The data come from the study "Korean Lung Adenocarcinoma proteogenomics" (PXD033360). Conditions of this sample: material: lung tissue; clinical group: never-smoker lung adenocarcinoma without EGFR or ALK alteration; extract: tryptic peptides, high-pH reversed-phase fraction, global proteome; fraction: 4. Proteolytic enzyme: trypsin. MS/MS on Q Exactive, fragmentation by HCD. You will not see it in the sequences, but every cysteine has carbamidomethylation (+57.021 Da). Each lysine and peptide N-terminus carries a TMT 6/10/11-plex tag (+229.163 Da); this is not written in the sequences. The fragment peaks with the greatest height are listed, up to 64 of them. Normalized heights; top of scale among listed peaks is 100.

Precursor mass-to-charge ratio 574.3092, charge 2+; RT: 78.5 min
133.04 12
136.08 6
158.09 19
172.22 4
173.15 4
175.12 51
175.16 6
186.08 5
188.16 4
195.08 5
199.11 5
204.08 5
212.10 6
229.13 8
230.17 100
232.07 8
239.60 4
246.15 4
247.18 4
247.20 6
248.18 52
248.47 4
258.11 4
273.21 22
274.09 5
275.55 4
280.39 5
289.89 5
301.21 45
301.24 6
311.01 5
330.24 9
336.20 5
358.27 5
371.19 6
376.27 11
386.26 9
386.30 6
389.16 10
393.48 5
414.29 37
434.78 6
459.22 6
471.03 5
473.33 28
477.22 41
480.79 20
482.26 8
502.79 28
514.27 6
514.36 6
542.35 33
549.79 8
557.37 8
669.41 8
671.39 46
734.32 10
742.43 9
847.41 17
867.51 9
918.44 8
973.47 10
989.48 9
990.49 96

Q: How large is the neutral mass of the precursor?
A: 1146.604 Da, found by subtracting 1.00728 from the m/z and multiplying the difference by 2.

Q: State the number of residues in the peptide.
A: Peptide length = 8 residues.

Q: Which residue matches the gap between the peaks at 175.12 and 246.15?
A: The match is alanine (A): gap 71.03, residue mass 71.04.

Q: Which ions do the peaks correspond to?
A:
175.12  y1 +R
246.15  y2 +A
477.22  y4 +AC
734.32  y6 +QE
847.41  y7 +I
301.21  b1 +A
414.29  b2 +I
542.35  b3 +Q
671.39  b4 +E
742.43  b5 +A
158.09  y1-NH3
229.13  y2-NH3
389.16  y3-NH3
273.21  a1
386.30  a2
514.36  a3
371.19  IQE internal
133.04  imm. C(cam)
230.17  cleaved tag

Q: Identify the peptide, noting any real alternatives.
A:
1. AIQEACAR 99%

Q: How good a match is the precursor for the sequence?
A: Theoretical m/z 574.3082; mass error +1.8 ppm.

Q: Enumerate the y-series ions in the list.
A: y1, y2, y4, y6 and y7.

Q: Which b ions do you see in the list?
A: b1, b2, b3, b4 and b5.

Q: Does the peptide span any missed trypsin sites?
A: No missed sites.